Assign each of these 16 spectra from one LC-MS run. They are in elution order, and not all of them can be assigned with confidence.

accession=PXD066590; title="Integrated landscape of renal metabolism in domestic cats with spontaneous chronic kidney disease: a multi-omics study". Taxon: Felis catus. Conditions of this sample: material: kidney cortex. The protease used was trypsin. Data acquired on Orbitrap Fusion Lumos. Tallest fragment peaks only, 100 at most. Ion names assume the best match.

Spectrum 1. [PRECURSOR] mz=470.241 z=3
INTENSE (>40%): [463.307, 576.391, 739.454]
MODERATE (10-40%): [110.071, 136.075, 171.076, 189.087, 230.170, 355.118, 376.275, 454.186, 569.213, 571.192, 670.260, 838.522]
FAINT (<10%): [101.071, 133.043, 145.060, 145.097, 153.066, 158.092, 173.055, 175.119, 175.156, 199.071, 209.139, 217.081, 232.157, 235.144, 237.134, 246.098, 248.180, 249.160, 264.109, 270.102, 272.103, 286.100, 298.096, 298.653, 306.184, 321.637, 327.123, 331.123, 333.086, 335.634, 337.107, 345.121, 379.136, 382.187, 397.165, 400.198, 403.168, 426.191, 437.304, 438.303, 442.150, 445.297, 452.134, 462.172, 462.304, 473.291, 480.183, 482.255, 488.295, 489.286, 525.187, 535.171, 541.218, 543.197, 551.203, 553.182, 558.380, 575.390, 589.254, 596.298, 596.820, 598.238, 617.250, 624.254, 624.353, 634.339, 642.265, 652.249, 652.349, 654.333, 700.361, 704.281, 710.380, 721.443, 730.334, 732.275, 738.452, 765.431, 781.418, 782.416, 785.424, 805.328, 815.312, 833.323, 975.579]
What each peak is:
376.275	y1
463.307	y2
232.157	y2 2+
576.391	y3
739.454	y4
838.522	y5
975.579	y6
488.295	y6 2+
596.820	y8 2+
654.333	y9 2+
217.081	b2
571.192	b5
286.100	b5 2+
670.260	b6
335.634	b6 2+
833.323	b7
445.297	y2-H2O
558.380	y3-H2O
721.443	y4-H2O
199.071	b2-H2O
553.182	b5-H2O
652.249	b6-H2O
815.312	b7-H2O
189.087	a2
543.197	a5
642.265	a6
805.328	a7
145.060	internal DG-CO
173.055	internal DG
209.139	internal HV-CO
237.134	internal HV
270.102	internal C(+57.02)H-CO
298.096	internal C(+57.02)H
333.086	internal DGC(+57.02)
355.118	internal GC(+57.02)H
397.165	internal C(+57.02)HV
400.198	internal HVY
454.186	internal GC(+57.02)HV
110.071	imm. H
133.043	imm. C(cam)
136.075	imm. Y
230.170	tag ion
Assignment: TDGC(+57.02)HVYLSK(+229.16) 99%
Explained intensity: 74%

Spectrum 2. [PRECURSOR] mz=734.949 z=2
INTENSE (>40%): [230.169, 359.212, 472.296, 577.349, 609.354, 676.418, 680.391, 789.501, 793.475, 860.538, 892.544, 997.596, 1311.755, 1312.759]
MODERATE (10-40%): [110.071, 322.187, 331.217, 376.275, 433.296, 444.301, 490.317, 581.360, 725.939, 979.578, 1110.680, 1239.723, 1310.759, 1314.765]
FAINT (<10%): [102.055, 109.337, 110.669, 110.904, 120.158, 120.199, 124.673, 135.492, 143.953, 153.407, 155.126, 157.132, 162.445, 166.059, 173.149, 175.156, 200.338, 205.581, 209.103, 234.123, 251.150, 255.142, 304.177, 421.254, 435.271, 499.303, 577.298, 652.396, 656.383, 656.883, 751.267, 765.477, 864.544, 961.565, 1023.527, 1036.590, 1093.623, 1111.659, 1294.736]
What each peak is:
376.275	y1
433.296	y2
490.317	y3
577.349	y4
676.418	y5
789.501	y6
860.538	y7
997.596	y8
499.303	y8 2+
1110.680	y9
359.212	b1
472.296	b2
609.354	b3
680.391	b4
793.475	b5
892.544	b6
979.578	b7
1036.590	b8
1093.623	b9
961.565	b7-H2O
331.217	a1
444.301	a2
581.360	a3
652.396	a4
765.477	a5
864.544	a6
725.939	prec-H2O 2+
209.103	internal HA
251.150	internal IH
322.187	internal IHA
421.254	internal HALV
435.271	internal IHAL
102.055	imm. E
110.071	imm. H
230.169	tag ion
Assignment: (+229.16)-EIHALVSGGK(+229.16) 99%
Explained intensity: 80%

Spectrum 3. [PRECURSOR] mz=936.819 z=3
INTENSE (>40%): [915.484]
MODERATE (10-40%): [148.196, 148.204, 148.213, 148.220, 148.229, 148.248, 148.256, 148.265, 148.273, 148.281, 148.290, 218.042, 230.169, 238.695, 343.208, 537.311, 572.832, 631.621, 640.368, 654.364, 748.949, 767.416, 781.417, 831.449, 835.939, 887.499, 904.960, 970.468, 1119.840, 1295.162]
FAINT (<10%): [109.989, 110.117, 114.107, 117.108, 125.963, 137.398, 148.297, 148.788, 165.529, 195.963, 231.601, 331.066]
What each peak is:
343.208	y3
970.468	y10
537.311	b5 2+
572.832	b6 2+
654.364	b7 2+
230.169	tag ion
Assignment: (+229.16)-EEVK(+229.16)EAYM(+15.99)GNVLQGGEGQAPAR at M+1 60%

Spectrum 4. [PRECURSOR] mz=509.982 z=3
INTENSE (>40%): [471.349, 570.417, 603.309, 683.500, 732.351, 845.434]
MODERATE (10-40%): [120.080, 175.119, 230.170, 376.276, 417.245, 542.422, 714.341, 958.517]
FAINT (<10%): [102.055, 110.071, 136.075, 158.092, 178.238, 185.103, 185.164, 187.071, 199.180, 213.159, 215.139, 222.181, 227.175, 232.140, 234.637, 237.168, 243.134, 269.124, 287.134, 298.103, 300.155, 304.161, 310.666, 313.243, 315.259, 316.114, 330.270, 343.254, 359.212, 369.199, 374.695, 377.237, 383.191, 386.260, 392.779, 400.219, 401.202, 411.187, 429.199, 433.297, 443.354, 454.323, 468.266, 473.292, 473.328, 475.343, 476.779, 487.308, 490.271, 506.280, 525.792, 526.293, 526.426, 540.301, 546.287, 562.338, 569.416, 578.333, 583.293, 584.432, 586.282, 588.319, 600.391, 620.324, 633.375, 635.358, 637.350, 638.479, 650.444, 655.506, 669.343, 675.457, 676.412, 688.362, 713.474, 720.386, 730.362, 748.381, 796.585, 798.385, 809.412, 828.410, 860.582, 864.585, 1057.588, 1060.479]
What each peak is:
175.119	y1
304.161	y2
417.245	y3
546.287	y4
603.309	y5
732.351	y6
845.434	y7
958.517	y8
1057.588	y9
471.349	b2
570.417	b3
683.500	b4
796.585	b5
158.092	y1-NH3
287.134	y2-NH3
400.219	y3-NH3
586.282	y5-NH3
714.341	y6-H2O
828.410	y7-NH3
454.323	b2-NH3
227.175	b2-H2O 2+
330.270	a1
443.354	a2
542.422	a3
655.506	a4
185.164	internal LV-CO
187.071	internal EG
213.159	internal LV
215.139	internal LE-CO
243.134	internal LE
298.103	internal EGE-H2O
300.155	internal LEG
316.114	internal EGE
429.199	internal LEGE
102.055	imm. E
230.170	tag ion
Assignment: K(+229.16)LVILEGELER 98%
Explained intensity: 74%

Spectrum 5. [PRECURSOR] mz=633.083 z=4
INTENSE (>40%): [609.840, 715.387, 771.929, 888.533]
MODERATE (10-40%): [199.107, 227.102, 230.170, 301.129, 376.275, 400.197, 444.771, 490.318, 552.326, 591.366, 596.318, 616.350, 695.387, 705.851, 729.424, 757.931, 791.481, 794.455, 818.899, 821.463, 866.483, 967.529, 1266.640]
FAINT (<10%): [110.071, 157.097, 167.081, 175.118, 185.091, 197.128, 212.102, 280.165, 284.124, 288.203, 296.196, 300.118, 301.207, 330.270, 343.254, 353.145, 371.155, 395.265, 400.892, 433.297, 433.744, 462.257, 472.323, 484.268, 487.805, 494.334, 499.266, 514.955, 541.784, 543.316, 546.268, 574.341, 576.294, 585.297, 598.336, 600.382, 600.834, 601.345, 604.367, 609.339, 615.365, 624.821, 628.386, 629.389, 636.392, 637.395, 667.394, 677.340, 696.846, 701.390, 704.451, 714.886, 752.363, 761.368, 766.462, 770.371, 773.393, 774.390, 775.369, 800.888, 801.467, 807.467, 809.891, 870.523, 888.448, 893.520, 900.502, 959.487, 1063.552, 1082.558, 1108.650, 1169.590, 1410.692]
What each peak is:
175.118	y1
288.203	y2
472.323	y4
600.382	y5
729.424	y6
866.483	y7
433.744	y7 2+
967.529	y8
484.268	y8 2+
1082.558	y9
541.784	y9 2+
1169.590	y10
585.297	y10 2+
1266.640	y11
677.340	y12 2+
1410.692	y13
705.851	y13 2+
770.371	y14 2+
818.899	y15 2+
546.268	y15 3+
301.129	b2
400.197	b3
596.318	b5
695.387	b6
794.455	b7
893.520	b8
576.294	y10-H2O 2+
624.821	y11-H2O 2+
696.846	y13-H2O 2+
761.368	y14-H2O 2+
809.891	y15-H2O 2+
667.394	a6
766.462	a7
157.097	internal SP-CO
167.081	internal SP-H2O
185.091	internal SP
197.128	internal VP
199.107	internal PE-CO
227.102	internal PE
284.124	internal PEG
296.196	internal VPV
300.118	internal PSD
371.155	internal PEGS
395.265	internal VPVV
494.334	internal PVVVV
110.071	imm. H
Assignment: YHVPVVVVPEGSPSDTHEQAILR 99%
Explained intensity: 39%

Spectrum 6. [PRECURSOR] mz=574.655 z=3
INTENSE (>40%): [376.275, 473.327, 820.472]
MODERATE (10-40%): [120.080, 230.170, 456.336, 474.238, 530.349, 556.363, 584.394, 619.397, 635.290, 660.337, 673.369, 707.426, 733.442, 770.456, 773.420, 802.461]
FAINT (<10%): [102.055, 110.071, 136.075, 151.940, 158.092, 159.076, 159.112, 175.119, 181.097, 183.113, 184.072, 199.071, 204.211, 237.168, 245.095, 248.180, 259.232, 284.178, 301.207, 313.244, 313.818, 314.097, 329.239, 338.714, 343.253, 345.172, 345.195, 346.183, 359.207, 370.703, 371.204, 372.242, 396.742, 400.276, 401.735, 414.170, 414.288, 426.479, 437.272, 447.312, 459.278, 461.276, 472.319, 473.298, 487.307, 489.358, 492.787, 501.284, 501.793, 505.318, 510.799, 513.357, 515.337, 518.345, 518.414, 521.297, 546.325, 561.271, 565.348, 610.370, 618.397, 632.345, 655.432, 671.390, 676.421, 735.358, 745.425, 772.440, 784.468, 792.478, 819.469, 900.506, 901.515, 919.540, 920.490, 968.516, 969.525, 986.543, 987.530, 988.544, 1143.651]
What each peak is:
376.275	y1
473.327	y2
237.168	y2 2+
802.461	y5
401.735	y5 2+
359.207	b1
474.238	b2
561.271	b3
660.337	b4
773.420	b5
920.490	b6
556.363	y3-H2O
671.390	y4-NH3
673.369	y10-H2O 2+
632.345	a4
745.425	a5
102.055	imm. E
120.080	imm. F
230.170	tag ion
Assignment: (+229.16)-EN(+0.98)SVIFNNTPK(+229.16) 99%
Explained intensity: 42%

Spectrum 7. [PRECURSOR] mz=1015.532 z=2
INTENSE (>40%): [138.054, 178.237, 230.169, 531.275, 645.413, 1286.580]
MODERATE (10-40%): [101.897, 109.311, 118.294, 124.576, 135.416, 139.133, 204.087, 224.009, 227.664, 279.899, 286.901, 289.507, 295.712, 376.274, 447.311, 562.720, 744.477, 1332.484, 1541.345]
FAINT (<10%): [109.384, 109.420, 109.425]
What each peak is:
376.274	y1
447.311	y2
645.413	y4
744.477	y5
531.275	b2
230.169	tag ion
Assignment: (+229.16)-WDHSQTWDVPTAK(+229.16) at M+1 90%
Explained intensity: 34%

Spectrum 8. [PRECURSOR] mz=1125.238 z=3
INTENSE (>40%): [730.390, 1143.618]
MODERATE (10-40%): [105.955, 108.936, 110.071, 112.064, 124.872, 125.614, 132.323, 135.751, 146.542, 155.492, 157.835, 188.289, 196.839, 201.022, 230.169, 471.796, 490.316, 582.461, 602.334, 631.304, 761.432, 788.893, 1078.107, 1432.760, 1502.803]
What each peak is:
490.316	y2
761.432	y5
1143.618	y9
602.334	b4
730.390	b5
110.071	imm. H
230.169	tag ion
Assignment: (+229.16)-DASVQPEEISYVNAHATSTPLGDAAENK(+229.16) at M+1 60%

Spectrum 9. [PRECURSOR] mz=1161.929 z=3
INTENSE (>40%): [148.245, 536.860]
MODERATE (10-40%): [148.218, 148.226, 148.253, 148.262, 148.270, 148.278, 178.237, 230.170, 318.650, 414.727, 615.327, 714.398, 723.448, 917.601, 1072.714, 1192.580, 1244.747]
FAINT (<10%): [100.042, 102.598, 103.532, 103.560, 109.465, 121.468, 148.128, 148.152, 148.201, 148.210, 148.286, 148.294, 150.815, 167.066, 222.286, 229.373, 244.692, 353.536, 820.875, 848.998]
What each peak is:
1072.714	y5
536.860	y5 2+
615.327	b4
714.398	b5
1192.580	b9
230.170	tag ion
Assignment: (+229.16)-DAQAVNSNYLSDTAEDDSLGDPK(+229.16)LEK(+229.16) at M+1 60%

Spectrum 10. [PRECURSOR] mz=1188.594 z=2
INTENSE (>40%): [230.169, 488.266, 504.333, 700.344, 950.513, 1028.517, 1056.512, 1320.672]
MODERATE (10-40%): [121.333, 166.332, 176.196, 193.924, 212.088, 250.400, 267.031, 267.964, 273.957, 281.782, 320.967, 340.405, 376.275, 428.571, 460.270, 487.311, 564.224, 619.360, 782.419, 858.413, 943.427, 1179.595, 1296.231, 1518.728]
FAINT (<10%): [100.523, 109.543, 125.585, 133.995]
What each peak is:
376.275	y1
504.333	y2
619.360	y3
782.419	y4
950.513	y6
1320.672	y9
488.266	b3
700.344	b5
943.427	b8
1056.512	b9
487.311	y2-NH3
460.270	a3
1028.517	a9
1179.595	prec-H2O 2+
230.169	tag ion
Assignment: (+229.16)-SGNPN(+0.98)GEGLPSWPAYDQK(+229.16) 98%
Explained intensity: 70%

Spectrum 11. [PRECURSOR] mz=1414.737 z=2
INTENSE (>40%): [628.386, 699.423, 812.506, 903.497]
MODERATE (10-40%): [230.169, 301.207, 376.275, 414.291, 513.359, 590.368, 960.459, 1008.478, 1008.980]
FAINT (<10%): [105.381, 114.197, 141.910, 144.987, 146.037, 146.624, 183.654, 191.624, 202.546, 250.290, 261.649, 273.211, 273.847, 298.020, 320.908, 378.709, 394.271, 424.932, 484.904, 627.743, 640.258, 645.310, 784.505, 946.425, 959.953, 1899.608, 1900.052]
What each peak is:
376.275	y1
590.368	y3
903.497	y6
959.953	y15 2+
1008.478	y16 2+
301.207	b1
414.291	b2
513.359	b3
628.386	b4
699.423	b5
812.506	b6
273.211	a1
230.169	tag ion
960.459	y15 2+ isotope
1008.980	y16 2+ isotope
Assignment: (+229.16)-AIVDALPPPC(+57.02)ESAC(+57.02)TIPTDVDK(+229.16) at M+1 90%
Explained intensity: 75%

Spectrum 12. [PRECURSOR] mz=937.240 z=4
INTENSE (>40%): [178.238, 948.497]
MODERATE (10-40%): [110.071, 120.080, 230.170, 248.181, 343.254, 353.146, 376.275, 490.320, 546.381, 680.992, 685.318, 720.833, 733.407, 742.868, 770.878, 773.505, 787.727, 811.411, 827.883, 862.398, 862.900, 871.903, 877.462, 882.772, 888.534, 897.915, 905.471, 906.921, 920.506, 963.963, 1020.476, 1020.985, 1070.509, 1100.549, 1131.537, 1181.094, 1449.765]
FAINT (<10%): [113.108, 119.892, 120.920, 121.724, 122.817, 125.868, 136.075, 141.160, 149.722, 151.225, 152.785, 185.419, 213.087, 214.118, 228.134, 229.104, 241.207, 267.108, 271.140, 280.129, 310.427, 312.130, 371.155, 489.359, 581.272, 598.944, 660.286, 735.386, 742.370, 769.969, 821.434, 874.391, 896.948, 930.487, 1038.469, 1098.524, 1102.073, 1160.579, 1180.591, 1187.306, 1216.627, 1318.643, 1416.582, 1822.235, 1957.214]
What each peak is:
376.275	y1
489.359	y2
546.381	y3
773.505	y5
888.534	y6
685.318	b11 2+
720.833	b12 2+
827.883	b14 2+
581.272	b15 3+
906.921	b16 2+
1020.476	b18 2+
1098.524	b20 2+
862.398	b15-H2O 2+
897.915	b16-H2O 2+
271.140	internal NVG
110.071	imm. H
136.075	imm. Y
230.170	tag ion
862.900	b15-H2O 2+ isotope
1020.985	b18 2+ isotope
Assignment: (+229.16)-YGHTAGEATHDAVDSAINVGVTAYNIDNIGIK(+229.16) at M+1 85%
Explained intensity: 32%

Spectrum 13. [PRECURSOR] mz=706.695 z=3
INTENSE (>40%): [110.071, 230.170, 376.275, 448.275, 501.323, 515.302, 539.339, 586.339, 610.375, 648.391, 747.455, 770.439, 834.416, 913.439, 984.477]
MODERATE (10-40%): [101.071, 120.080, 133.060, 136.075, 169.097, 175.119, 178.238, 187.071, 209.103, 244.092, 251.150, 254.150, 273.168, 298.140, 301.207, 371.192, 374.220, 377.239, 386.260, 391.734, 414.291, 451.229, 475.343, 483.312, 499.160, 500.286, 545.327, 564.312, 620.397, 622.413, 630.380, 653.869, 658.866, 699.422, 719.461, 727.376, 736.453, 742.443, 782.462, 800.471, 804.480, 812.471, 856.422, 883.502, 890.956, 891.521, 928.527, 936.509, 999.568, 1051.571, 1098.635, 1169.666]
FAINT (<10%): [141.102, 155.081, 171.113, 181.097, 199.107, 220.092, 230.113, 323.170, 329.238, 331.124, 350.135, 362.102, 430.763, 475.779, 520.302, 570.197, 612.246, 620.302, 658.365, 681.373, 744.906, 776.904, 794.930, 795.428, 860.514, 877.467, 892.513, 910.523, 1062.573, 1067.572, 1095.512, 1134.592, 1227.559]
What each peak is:
175.119	y1
451.229	y3
564.312	y4
727.376	y5
856.422	y6
913.439	y7
984.477	y8
1227.559	y10
301.207	b1
414.291	b2
501.323	b3
648.391	b4
747.455	b5
804.480	b6
1134.592	b9
1095.512	y9-NH3
483.312	b3-H2O
630.380	b4-H2O
620.397	a4
719.461	a5
331.124	internal SN(+0.98)Q
350.135	internal GEY
101.071	imm. Q
120.080	imm. F
136.075	imm. Y
230.170	tag ion
Assignment: (+229.16)-AISFVGSN(+0.98)QAGEYIFER 80%; or (+229.16)-AISFVGSNQ(+0.98)AGEYIFER 20%
The peaks do not settle the modification site.

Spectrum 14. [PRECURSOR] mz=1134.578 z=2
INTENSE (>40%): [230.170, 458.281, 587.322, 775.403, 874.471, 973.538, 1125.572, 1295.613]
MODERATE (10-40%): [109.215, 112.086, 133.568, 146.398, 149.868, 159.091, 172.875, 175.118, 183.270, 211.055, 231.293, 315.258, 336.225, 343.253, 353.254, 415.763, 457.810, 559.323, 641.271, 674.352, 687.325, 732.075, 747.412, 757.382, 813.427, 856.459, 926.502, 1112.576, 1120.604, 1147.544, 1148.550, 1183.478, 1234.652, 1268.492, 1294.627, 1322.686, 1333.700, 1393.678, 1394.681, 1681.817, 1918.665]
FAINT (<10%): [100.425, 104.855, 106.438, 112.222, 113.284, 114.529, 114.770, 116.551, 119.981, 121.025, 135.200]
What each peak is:
175.118	y1
1147.544	y10
1294.627	y11
1393.678	y12
343.253	b1
458.281	b2
587.322	b3
674.352	b4
775.403	b5
874.471	b6
973.538	b7
1120.604	b8
1234.652	b9
687.325	y6-NH3
856.459	b6-H2O
315.258	a1
559.323	a3
747.412	a5
1125.572	prec-NH3 2+
112.086	imm. R-NH3
159.091	imm. W
230.170	tag ion
1148.550	y10 isotope
1394.681	y12 isotope
Assignment: (+229.16)-LDESTVVFNSLEQGTWGR at M+1 99%
Explained intensity: 62%

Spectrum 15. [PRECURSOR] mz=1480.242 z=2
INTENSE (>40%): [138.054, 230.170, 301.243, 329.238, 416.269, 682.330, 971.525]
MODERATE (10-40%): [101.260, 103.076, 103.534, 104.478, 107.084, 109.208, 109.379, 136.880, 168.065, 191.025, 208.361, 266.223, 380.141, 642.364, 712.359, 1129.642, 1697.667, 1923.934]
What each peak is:
682.330	y6
329.238	b1
416.269	b2
642.364	b4
971.525	b7
301.243	a1
230.170	tag ion
Assignment: (+229.16)-VSPETIDSVVVGNVFQSSSDAAYMAR at M+1 60%

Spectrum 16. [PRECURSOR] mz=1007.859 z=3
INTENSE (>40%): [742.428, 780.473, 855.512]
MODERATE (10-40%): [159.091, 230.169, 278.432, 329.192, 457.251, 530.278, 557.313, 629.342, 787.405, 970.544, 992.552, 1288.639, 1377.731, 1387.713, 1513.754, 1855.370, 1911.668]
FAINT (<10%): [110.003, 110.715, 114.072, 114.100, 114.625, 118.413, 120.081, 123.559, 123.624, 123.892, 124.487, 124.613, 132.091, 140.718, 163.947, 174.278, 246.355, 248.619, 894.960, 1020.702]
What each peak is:
329.192	y3
457.251	y4
780.473	y7
992.552	y9
530.278	b4
629.342	b5
742.428	b6
855.512	b7
970.544	b8
1288.639	b11
1387.713	b12
159.091	imm. W
230.169	tag ion
Assignment: (+229.16)-GGADVIIN(+0.98)C(+57.02)TGVWAGSLQPDPLLQPGR 90%
Explained intensity: 66%